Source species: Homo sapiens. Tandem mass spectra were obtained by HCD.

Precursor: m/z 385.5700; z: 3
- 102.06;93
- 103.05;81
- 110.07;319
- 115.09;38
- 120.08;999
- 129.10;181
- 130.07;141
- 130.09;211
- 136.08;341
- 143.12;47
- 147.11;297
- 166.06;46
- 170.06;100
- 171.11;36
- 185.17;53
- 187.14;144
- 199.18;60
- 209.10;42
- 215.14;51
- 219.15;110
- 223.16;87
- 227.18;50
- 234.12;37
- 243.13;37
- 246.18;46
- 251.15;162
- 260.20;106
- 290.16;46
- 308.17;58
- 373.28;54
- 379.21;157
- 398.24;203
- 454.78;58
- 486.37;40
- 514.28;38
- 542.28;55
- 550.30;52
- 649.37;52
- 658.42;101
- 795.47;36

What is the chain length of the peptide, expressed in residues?
Number of residues: 10.

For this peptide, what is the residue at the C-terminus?
K = lysine.

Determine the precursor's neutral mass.
1153.688 Da, where the mass equals 3 times (m/z − 1.00728).

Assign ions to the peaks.
- 110.07: imm(H)
- 120.08: imm(F)
- 129.10: y1-H2O
- 130.09: y1-NH3
- 143.12: int(AV-CO)
- 147.11: y1
- 171.11: int(AV)
- 209.10: int(HA)
- 215.14: int(Q[Deamidated]L-CO)
- 219.15: a2
- 223.16: int(LH-CO)
- 243.13: int(Q[Deamidated]L)
- 246.18: y2
- 251.15: int(LH)
- 308.17: int(HAV)
- 398.24: y7++
- 454.78: y8++
- 658.42: y6
- 795.47: y7

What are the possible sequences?
FVLHAVQ[Deamidated]LVK (confident)

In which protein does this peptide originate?
Tripeptidyl-peptidase 2 (TPP2, P29144), residues 688 to 697.